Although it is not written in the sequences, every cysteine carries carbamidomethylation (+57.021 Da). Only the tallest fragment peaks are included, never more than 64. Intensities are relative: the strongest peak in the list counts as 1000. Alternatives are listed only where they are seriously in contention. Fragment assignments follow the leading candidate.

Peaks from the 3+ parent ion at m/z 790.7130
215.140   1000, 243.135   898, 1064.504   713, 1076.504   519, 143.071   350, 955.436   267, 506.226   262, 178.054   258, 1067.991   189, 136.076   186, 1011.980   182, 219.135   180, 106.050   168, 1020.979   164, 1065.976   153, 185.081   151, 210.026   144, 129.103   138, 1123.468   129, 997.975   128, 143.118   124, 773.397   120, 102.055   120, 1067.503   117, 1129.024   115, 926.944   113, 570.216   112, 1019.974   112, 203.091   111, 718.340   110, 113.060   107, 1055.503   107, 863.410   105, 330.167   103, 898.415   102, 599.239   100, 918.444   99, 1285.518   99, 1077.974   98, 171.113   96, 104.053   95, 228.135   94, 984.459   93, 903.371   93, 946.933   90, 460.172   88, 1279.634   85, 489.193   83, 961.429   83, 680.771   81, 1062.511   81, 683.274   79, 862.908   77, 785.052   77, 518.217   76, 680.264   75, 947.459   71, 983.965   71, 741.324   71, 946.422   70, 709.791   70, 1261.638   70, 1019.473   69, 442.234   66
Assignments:
106.050	y1 +S
219.135	y2 +L
1279.634	y13
862.908	y17++
926.944	y18++ +Q
1020.979	y20++ +GM
1064.504	y21++ +S
1129.024	y22++ +E
243.135	b2 +LE
330.167	b3 +S
983.965	b18++
1019.473	b19++ +A
1076.504	b21++ +GG
1261.638	y13-H2O
918.444	y18-NH3++
1011.980	y20-H2O++
1055.503	y21-H2O++
1067.503	b21-H2O++
1067.991	b21-NH3++
215.140	a2
143.118	int(GL-CO)
171.113	int(GL)
228.135	int(GGL)
102.055	immonium E
104.053	immonium M
136.076	immonium Y
863.410	y17++ iso1
984.459	b18++ iso1
1019.974	b19++ iso1
Best match: LESGMQNMSIHTKTTSGYAGGLS
Certainty: 0.90
Next best: n/a
Modifications: none; Theoretical neutral mass: 2369.0991 Da; Mass error: +7.6 ppm; Backbone bonds with an ion: 10 of 22; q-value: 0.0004; Source protein: Keratin, type II cytoskeletal 8 (KRT8, P05787); Protein positions: 402-424; Observed mass: 2369.117 Da; Residues the ladder does not order: G4-M5, N7-I10, H11-Y18

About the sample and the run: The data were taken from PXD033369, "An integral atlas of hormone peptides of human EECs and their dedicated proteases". The sample under study is from Homo sapiens. Sample details: genotype: wild type. Digestion protocol: none (no protease). Note that the instrument was Orbitrap Exploris 480.